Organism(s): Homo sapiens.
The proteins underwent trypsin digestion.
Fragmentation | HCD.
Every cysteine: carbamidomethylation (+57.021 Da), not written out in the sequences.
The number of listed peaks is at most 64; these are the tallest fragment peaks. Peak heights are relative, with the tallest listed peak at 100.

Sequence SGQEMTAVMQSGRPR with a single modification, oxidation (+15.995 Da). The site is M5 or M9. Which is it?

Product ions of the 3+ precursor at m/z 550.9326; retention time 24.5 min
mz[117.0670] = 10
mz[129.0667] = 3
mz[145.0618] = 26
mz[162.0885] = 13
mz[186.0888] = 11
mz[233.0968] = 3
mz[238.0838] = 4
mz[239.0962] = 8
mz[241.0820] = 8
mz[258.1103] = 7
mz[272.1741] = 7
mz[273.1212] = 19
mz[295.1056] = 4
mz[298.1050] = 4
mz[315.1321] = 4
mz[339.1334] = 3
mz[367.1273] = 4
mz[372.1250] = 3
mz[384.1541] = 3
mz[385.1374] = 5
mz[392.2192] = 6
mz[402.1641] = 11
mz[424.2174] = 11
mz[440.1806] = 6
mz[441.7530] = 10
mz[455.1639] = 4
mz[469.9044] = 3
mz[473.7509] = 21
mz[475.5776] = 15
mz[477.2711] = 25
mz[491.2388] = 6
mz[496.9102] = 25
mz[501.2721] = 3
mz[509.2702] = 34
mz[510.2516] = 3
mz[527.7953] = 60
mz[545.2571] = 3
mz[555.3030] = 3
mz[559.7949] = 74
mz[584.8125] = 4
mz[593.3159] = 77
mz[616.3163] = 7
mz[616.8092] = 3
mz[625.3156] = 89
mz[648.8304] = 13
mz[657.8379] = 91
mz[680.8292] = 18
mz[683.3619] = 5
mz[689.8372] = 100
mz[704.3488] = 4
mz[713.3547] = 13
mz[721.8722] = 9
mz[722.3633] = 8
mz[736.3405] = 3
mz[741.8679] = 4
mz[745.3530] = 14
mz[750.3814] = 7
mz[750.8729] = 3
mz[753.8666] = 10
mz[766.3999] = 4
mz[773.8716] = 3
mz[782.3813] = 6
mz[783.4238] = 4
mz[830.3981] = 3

What is seen for y_8^2 at 473.7509, y_9^2 at 509.2702 and y_10^2 at 559.7949 fits M9 and does not fit M5. The site is M9, that is, SGQEMTAVM(+15.99)QSGRPR.

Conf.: very high, 99%
Annotated peaks: 272.1741 is y_2, 424.2174 is y_7^2, 473.7509 is y_8^2, 509.2702 is y_9^2, 559.7949 is y_10^2, 625.3156 is y_11^2, 689.8372 is y_12^2, 753.8666 is y_13^2, 782.3813 is y_14^2, 145.0618 is b_2, 273.1212 is b_3, 402.1641 is b_4, 555.3030 is y_5-NH3, 683.3619 is y_6-NH3, 783.4238 is y_7-CH4SO, 830.3981 is y_7-NH3, 392.2192 is y_7-CH4SO^2, 441.7530 is y_8-CH4SO^2, 477.2711 is y_9-CH4SO^2, 527.7953 is y_10-CH4SO^2, 593.3159 is y_11-CH4SO^2, 616.3163 is y_11-H2O^2, 657.8379 is y_12-CH4SO^2, 680.8292 is y_12-H2O^2, 721.8722 is y_13-CH4SO^2, 745.3530 is y_13-NH3^2, 750.3814 is y_14-CH4SO^2, 773.8716 is y_14-NH3^2, 384.1541 is b_4-H2O, 385.1374 is b_4-NH3, 117.0670 is a_2, 545.2571 is parent-NH3^3, 186.0888 is int GQ, 233.0968 is int MT, 258.1103 is int QE, 315.1321 is int GQE